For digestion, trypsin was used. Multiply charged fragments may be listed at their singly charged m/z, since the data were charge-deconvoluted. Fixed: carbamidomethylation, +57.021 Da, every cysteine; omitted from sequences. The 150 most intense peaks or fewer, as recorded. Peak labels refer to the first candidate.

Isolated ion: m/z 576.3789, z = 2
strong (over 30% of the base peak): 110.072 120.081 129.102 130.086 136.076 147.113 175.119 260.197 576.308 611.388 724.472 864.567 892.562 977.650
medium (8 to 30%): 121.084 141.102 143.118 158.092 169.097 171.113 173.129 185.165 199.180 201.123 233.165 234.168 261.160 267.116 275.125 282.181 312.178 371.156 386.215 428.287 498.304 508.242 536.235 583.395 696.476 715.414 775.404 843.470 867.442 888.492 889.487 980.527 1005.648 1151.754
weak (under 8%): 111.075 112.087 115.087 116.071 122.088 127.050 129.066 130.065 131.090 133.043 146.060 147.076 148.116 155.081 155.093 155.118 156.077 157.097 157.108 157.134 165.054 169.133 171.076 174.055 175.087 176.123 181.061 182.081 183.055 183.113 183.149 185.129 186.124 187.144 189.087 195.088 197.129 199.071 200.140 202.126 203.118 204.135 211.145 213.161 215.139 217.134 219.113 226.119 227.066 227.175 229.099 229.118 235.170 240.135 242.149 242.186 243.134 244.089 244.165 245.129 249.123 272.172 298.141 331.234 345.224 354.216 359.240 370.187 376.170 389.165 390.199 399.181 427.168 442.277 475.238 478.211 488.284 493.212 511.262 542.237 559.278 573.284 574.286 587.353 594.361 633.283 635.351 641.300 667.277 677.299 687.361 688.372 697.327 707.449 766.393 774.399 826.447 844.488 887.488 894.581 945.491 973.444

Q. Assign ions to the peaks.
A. 147.113 is y1 | 260.197 is y2 | 331.234 is y3 | 428.287 is y4 | 498.304 is b4 | 611.388 is b5 | 724.472 is b6 | 892.562 is b8 | 1005.648 is b9 | 129.102 is y1-18 | 130.086 is y1-17 | 242.186 is y2-18 | 594.361 is b5-17 | 707.449 is b6-17 | 583.395 is a5 | 696.476 is a6 | 864.567 is a8 | 977.650 is a9 | 1151.754 is precursor | 282.181 is int. LPA | 112.087 is immonium R-17 | 131.090 is y1-17 13C | 148.116 is y1 13C

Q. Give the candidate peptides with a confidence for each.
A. RDLLILPALK [very high, 99%]